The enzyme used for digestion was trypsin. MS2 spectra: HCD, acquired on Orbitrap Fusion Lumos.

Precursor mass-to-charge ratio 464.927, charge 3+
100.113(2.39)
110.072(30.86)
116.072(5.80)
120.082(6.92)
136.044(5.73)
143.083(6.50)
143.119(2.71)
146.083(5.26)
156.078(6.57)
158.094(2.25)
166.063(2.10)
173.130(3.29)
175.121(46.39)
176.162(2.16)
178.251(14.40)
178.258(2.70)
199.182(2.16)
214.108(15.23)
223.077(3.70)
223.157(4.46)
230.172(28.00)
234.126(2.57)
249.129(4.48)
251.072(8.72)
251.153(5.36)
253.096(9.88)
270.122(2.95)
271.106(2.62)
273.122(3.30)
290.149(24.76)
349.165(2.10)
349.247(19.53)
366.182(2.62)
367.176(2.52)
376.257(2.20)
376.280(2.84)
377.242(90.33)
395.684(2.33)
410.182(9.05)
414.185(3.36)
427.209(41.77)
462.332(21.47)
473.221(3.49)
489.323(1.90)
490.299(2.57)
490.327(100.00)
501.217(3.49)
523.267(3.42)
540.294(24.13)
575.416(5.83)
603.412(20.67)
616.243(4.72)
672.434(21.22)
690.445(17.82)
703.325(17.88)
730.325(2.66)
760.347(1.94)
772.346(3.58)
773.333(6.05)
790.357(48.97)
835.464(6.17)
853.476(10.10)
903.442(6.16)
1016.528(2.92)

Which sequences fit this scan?
[TMT6plex]-FLISM[Dioxidation]LHDR, 90%

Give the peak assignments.
ion	m/z
y1	175.121
y2	290.149
y3	427.209
y3(2+)	214.108
y4	540.294
y5	703.325
y6	790.357
y6(2+)	395.684
y7	903.442
y8	1016.528
b1	377.242
b2	490.327
b3	603.412
b4	690.445
b5	853.476
y1-17	158.094
y2-17	273.122
y3-17	410.182
y4-17	523.267
y6-18	772.346
y6-17	773.333
b4-18	672.434
b5-18	835.464
a1	349.247
a2	462.332
a3	575.416
internal-SM[Dioxidation]-28	223.077
internal-LH-28	223.157
internal-SM[Dioxidation]	251.072
internal-LH	251.153
internal-HD	253.096
internal-LHD	366.182
internal-M[Dioxidation]LH	414.185
internal-SM[Dioxidation]LH	501.217
imm. H	110.072
imm. F	120.082
tag ion	230.172

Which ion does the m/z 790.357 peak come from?
The peak at m/z 790.357 comes from y6, that is, the last 6 residues (SMLHDR), charge 1+.

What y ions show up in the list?
y1, y2, y3, y4, y5, y6, y7 and y8.